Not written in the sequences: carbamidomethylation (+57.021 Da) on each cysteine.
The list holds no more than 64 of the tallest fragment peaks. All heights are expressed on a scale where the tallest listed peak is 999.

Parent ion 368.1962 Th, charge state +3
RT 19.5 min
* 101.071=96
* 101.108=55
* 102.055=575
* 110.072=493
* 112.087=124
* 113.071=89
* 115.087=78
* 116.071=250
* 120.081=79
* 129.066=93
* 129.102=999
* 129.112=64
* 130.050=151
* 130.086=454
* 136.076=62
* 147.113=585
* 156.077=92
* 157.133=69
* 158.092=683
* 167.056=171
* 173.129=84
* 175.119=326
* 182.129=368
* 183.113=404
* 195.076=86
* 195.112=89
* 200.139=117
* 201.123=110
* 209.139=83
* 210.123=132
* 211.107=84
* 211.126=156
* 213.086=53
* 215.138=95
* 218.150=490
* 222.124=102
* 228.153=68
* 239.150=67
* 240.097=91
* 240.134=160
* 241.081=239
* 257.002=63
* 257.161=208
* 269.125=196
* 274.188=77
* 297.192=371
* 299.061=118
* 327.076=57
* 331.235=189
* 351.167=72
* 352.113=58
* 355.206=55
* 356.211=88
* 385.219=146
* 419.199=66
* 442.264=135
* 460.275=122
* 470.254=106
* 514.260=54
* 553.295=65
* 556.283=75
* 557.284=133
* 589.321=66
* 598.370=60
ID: KQQEEELAK
Conf.: confident, 99%
Could also be: none found
Chemical formula: C46H79N13O18; Monoisotopic mass: 1101.5666 Da; Mass error: +0.2 ppm; Intensity explained: 42%; Residues whose order the peaks leave open: K1-Q2
Identified fragments:
| m/z | ion |
|---|---|
| 101.071 | immonium Q |
| 101.108 | a1 |
| 102.055 | immonium E |
| 120.081 | b2-H2O++ |
| 129.102 | y1-H2O |
| 130.086 | y1-NH3 |
| 147.113 | y1 |
| 200.139 | y2-H2O |
| 201.123 | y2-NH3 |
| 218.150 | y2 |
| 239.150 | b2-H2O |
| 240.134 | b2-NH3 |
| 257.161 | b2 |
| 331.235 | y3 |
| 351.167 | y6-NH3++ |
| 385.219 | b3 |
| 442.264 | y4-H2O |
| 460.275 | y4 |
| 514.260 | b4 |
| 589.321 | y5 |

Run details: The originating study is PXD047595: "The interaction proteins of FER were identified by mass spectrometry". The sample was prepared from Arabidopsis thaliana. Experimental condition: genotype: FER-GFP transgenic; treatment: FER-GFP pull-down. The digestion used trypsin. Tandem mass spectra were obtained on Q Exactive Plus by means of HCD fragmentation.